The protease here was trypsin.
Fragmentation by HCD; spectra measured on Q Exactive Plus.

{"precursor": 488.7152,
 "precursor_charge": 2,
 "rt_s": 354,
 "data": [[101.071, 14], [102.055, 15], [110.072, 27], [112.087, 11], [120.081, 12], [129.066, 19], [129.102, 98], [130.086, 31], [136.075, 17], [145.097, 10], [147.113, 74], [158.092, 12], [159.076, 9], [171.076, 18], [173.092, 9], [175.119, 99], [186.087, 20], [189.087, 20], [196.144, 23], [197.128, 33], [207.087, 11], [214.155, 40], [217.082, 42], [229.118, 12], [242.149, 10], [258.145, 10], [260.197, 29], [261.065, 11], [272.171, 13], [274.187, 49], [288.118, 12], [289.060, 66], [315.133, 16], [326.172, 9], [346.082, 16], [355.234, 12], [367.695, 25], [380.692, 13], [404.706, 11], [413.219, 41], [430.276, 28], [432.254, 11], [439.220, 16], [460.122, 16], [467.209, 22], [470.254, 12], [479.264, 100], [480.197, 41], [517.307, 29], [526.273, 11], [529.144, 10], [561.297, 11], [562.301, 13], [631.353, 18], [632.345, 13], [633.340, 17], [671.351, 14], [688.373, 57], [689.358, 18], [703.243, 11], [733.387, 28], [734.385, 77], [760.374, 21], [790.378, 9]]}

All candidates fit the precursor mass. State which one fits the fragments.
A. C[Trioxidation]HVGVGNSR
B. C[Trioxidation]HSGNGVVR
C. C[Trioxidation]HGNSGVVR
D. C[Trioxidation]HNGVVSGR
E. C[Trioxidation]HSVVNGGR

C.

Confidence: high
Ion assignments: 110.072 imm. H, 112.087 imm. R-17, 158.092 y1-17, 175.119 y1, 261.065 a2, 274.187 y2, 289.060 b2, 346.082 b3, 404.706 y8-17^2+, 413.219 y8^2+, 430.276 y4, 460.122 b4, 480.197 precursor-17^2+, 517.307 y5, 529.144 b5-18, 631.353 y6, 671.351 y7-17, 688.373 y7, 703.243 b7